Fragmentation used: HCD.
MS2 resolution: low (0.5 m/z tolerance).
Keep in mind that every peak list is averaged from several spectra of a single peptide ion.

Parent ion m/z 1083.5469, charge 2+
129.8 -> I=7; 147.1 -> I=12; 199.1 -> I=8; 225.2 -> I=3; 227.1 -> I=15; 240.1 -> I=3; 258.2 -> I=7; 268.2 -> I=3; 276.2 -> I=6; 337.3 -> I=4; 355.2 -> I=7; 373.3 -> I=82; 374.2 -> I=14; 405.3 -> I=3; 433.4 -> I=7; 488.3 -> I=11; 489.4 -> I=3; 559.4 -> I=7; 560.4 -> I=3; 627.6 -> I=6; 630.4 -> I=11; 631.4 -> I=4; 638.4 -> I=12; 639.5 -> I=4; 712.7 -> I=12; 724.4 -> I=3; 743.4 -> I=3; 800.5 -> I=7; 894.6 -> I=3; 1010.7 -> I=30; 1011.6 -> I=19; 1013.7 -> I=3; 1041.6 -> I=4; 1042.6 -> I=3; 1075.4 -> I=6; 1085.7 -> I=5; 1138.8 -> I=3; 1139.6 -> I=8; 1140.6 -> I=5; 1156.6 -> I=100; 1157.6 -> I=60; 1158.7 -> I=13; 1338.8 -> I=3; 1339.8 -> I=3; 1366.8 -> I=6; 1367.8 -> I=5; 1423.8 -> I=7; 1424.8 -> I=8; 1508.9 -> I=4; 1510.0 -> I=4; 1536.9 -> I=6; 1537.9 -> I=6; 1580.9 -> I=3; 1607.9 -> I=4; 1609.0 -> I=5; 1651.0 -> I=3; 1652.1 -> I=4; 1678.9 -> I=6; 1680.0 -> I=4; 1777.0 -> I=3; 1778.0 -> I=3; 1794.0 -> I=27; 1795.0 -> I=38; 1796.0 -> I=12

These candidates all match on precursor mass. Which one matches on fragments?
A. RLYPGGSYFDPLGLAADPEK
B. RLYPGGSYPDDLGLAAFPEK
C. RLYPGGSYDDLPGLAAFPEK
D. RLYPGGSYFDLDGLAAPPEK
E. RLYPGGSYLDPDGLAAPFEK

Answer: A (RLYPGGSYFDPLGLAADPEK). Ion matches (b and y): 21 for A, 7 for B, 9 for C, 9 for D and 5 for E.

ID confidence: high
Peak annotations: 1156.6 -> b10+, 373.3 -> y3+, 1157.6 -> b10+ isotope, 1010.7 -> y10+, 1794.0 -> b17+, 1011.6 -> y10+ isotope, 374.2 -> y3+ isotope, 712.7 -> b13++, 147.1 -> y1+, 630.4 -> y6+, 488.3 -> y4+, 1139.6 -> b10-NH3+, 1424.8 -> b13+ isotope, 258.2 -> y2-H2O+, 800.5 -> y8+, 1423.8 -> b13+, 433.4 -> b3+, 355.2 -> y3-H2O+, 1366.8 -> b12+, 276.2 -> y2+, 1678.9 -> b16+, 1536.9 -> b14+, 1537.9 -> b14+ isotope, 1140.6 -> b10-NH3+ isotope, 1367.8 -> b12+ isotope, 1680.0 -> b16+ isotope, 631.4 -> y6+ isotope, 1607.9 -> b15+, 1508.9 -> a14+, 1041.6 -> b9+, 894.6 -> b8+, 1778.0 -> b17-NH3+ isotope, 489.4 -> y4+ isotope, 1042.6 -> b9+ isotope, 405.3 -> a3+, 743.4 -> y7+, 1651.0 -> a16+, 1338.8 -> a12+, 1777.0 -> b17-NH3+, 1013.7 -> a9+